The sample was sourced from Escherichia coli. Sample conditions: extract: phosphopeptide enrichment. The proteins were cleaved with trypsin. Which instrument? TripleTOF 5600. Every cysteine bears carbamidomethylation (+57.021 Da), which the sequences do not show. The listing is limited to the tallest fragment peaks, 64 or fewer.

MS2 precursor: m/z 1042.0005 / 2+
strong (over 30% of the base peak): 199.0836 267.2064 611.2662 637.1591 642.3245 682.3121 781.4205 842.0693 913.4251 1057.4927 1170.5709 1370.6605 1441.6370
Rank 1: NTSPEIAEAIFEVAGYDEK
Certainty: 90%
Elemental formula: C92H139N21O34 | Calculated mass: 2081.9793 Da | Precursor mass error: +3.4 ppm | Cleavages seen: 6 of 18 | Taxon: Escherichia coli | Measured neutral mass: 2081.986 Da | Order taken from the database: N1-I6, E8-A9, F11-V13, G15-K19
Identified fragments: 611.2662 -> y5, 682.3121 -> y6, 1057.4927 -> y9, 1170.5709 -> y10, 1370.6605 -> y12, 642.3245 -> b6, 913.4251 -> b9